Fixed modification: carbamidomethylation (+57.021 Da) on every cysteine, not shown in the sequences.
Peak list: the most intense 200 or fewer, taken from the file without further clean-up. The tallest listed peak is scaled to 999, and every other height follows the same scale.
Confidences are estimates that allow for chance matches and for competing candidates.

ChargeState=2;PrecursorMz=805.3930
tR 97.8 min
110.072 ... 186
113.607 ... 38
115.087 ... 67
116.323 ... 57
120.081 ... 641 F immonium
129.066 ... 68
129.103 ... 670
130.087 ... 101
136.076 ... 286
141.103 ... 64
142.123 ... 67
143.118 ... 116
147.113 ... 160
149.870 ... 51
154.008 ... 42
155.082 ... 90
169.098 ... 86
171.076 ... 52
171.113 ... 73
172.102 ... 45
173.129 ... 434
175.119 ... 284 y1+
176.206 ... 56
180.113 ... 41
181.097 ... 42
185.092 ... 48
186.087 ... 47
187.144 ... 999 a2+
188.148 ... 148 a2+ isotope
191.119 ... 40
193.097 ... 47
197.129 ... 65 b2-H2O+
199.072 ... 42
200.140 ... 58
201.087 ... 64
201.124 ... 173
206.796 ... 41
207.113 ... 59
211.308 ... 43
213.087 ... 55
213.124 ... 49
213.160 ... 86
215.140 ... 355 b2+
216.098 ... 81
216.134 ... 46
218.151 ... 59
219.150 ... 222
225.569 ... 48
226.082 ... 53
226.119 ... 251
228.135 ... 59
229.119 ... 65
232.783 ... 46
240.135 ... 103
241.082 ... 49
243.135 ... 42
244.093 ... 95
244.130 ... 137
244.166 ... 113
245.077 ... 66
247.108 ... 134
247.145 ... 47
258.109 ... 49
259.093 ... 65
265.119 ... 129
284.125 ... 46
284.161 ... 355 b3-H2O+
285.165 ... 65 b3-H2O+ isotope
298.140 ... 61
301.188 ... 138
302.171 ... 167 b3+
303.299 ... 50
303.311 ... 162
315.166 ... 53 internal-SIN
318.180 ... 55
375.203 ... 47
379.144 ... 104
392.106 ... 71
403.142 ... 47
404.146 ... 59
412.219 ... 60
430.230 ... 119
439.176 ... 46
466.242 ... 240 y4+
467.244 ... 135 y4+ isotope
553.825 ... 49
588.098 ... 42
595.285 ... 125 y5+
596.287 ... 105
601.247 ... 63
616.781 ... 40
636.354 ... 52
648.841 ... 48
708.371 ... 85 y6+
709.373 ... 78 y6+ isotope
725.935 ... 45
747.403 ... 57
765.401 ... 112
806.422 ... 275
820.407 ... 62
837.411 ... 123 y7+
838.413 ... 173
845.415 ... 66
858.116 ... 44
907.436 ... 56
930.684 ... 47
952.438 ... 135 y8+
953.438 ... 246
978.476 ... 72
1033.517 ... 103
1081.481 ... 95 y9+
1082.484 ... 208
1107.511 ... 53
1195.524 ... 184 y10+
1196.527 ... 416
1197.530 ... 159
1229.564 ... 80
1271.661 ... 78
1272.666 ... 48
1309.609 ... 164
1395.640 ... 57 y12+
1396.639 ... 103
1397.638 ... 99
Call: TLSINEDEIEGSFR - very high
Modified residues: none
Monoisotopic mass: 1608.7631 Da
Backbone bonds with an ion: 10 of 13
Taxon: Mus musculus
Residues the ladder does not order: T1-L2, G11-F13

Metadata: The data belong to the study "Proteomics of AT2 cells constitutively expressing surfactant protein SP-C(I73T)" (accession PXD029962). The sample under study is from Mus musculus. The proteins underwent trypsin digestion. The instrument in this experiment was Q Exactive HF; ions were fragmented by HCD.